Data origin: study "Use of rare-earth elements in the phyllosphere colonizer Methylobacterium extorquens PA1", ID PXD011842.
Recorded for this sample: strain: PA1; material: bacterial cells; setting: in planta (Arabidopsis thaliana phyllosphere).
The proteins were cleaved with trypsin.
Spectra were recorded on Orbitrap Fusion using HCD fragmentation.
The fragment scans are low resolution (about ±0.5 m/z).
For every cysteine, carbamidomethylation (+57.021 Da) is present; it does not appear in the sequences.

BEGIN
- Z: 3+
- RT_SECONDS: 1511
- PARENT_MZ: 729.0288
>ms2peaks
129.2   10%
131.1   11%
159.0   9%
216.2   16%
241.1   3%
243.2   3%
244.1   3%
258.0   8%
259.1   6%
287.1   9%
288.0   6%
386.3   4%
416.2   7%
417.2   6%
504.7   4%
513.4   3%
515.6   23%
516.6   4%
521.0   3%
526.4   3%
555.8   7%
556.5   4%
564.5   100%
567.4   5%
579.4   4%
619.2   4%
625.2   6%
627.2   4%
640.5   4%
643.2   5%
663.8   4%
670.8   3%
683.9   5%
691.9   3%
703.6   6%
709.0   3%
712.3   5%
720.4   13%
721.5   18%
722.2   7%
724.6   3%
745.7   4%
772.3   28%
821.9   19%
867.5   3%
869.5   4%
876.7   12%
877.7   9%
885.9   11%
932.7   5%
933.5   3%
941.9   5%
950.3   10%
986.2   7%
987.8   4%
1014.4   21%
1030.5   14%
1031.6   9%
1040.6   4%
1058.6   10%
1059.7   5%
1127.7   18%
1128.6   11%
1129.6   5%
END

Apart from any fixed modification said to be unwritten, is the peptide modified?
No reportable modification.

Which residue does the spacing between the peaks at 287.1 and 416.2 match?
The residue matching the gap of 129.1 is glutamate (E), residue mass 129.0.

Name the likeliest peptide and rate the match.
- SAGAEQVTGKEPPGGVTSSNSPK (secure, 99%)

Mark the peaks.
- y1-H2O+, 129.2
- a2+, 131.1
- b3+, 216.2
- b4+, 287.1
- b5+, 416.2
- y12++, 564.5
- y6+, 619.2
- b7+, 643.2
- y7+, 720.4
- y15++, 721.5
- y16++, 772.3
- y17++, 821.9
- y18++, 885.9
- y19++, 950.3
- y21++, 1014.4
- y11+, 1030.5
- y11+ 13C, 1031.6
- b11+, 1058.6
- b11+ 13C, 1059.7
- y12+, 1127.7
- y12+ 13C, 1128.6

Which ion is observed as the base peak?
m/z 564.5 is y12++: the last 12 residues (PPGGVTSSNSPK), charge 2+.